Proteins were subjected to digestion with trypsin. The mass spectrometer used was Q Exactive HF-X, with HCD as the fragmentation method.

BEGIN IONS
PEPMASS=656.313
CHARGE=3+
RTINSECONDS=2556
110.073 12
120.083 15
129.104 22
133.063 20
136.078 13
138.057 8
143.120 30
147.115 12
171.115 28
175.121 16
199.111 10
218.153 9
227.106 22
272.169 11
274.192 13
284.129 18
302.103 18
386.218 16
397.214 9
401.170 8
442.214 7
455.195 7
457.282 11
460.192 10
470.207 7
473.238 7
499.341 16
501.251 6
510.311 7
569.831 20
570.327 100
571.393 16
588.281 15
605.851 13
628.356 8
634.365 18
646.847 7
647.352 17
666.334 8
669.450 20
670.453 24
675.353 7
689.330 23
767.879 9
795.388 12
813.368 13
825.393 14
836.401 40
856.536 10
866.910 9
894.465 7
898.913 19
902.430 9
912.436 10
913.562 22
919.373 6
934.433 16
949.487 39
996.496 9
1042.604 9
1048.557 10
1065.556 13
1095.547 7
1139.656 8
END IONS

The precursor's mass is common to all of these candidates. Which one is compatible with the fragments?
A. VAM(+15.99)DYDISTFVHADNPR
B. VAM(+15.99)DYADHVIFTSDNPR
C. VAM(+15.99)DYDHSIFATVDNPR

Answer: B
Matched b and y ions stand at 9 for A, 15 for B and 9 for C.

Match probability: 99%
Assignments:
m/z 836.401: y7
m/z 949.487: y8
m/z 143.120: a2
m/z 171.115: b2
m/z 689.330: y6
m/z 898.913: y15++
m/z 386.218: y3
m/z 934.433: y16++
m/z 175.121: y1
m/z 588.281: y5
m/z 120.083: F immonium
m/z 825.393: y14++
m/z 136.078: Y immonium
m/z 110.073: H immonium
m/z 460.192: b8++
m/z 1048.557: y9
m/z 767.879: y13++
m/z 866.910: y15-CH4SO++
m/z 902.430: y16-CH4SO++
m/z 919.373: b8
m/z 501.251: y4